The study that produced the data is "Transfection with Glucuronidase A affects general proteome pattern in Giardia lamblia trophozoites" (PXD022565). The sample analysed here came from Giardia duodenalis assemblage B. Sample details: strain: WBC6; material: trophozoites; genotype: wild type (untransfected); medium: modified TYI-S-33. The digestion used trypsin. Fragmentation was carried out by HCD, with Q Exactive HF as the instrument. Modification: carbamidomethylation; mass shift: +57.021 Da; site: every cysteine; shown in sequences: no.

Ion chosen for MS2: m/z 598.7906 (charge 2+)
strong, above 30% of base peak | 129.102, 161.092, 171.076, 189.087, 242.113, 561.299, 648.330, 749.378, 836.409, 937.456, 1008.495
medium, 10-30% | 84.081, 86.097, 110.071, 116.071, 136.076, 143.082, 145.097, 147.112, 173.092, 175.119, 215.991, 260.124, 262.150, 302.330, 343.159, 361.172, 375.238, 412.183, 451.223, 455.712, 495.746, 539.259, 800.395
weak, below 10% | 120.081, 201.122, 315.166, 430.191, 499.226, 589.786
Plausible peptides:
* TSATSTSGELSR (99%)
Modified residues: none
Molecular formula: C46H81N15O22
Error: -1.2 ppm
Cleavages seen: 9 of 11
Order not fixed by the main ion series: T1-S2, G8-E9
Assigned peaks: 175.12: y1 | 262.15: y2 | 375.24: y3 | 561.30: y5 | 648.33: y6 | 749.38: y7 | 836.41: y8 | 937.46: y9 | 1008.50: y10 | 189.09: b2 | 260.12: b3 | 361.17: b4 | 495.75: y10-18(2+) | 539.26: y11-18(2+) | 171.08: b2-18 | 242.11: b3-18 | 343.16: b4-18 | 430.19: b5-18 | 161.09: a2 | 589.79: precursor-18(2+) | 145.10: internal-AT-28 | 173.09: internal-AT | 201.12: internal-LS | 86.10: immonium L/I